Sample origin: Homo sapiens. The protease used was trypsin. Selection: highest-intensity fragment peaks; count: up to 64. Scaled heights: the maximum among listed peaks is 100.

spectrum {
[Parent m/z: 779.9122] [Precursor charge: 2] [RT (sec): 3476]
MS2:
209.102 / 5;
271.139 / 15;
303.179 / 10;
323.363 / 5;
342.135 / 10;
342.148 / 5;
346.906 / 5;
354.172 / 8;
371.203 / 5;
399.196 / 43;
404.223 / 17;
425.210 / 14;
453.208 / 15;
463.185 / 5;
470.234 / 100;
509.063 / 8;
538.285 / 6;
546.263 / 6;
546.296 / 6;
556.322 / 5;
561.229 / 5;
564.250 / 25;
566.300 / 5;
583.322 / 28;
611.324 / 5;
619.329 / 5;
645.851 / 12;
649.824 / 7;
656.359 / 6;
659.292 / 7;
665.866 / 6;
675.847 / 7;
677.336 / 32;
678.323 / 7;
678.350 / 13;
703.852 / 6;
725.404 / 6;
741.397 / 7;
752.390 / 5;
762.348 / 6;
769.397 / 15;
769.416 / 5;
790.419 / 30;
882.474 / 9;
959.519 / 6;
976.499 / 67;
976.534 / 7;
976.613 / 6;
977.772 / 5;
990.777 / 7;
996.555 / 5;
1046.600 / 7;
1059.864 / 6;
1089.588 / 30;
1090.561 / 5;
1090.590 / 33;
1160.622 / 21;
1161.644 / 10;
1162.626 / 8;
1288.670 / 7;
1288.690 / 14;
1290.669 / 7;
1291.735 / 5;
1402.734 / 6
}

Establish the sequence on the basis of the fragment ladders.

With a charge of 2+, the precursor at m/z 779.9122 amounts to 1557.810 Da as a neutral molecule.

y ladder, starting at 19.018 for water plus a proton, read from the C-terminus:
y? 303.179: +284.161 = a gap that could be Q + R
y? 404.223: +101.044 = T
y? 564.250: +160.027 = C(+57.02)
y? 677.336: +113.086 = L/I
y? 790.419: +113.083 = L/I
y? 976.499: +186.080 = W
y? 1089.588: +113.089 = L/I
y? 1160.622: +71.034 = A
y? 1288.690: +128.068 = Q
y? 1402.734: +114.044 = N
The whole peptide (MH+) lies 156.08 above the last y ion, matching V with the terminal +57.02

In the b series, reading runs from the N-terminus and begins at a proton (1.007):
b2 271.139: +270.132 = a gap that could be N + R
b3 399.196: +128.057 = Q
b4 470.234: +71.038 = A
b5 583.322: +113.088 = L/I
b6 769.397: +186.075 = W
b7 882.474: +113.077 = L/I

Together the steps give (cam)-VNQALWLLC(cam)T[284.161 Da], with each open stretch written as its mass. Mass does not tell L from I, so L stands for either.

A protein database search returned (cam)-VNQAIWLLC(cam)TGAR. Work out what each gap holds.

The gap of 284.161 is GAR, calculated 284.160.
Total: 1557.809 Da calculated, 1557.810 Da from the precursor.

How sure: high, 90%
Peak annotations: 271.14 (b2), 303.18 (y3), 371.20 (a3), 399.20 (b3), 404.22 (y4), 453.21 (b4-NH3), 470.23 (b4), 564.25 (y5), 566.30 (b5-NH3), 583.32 (b5), 677.34 (y6), 741.40 (a6), 769.40 (b6), 790.42 (y7), 882.47 (b7), 976.50 (y8), 1089.59 (y9), 1090.59 (y9+i), 1160.62 (y10), 1288.69 (y11), 1402.73 (y12)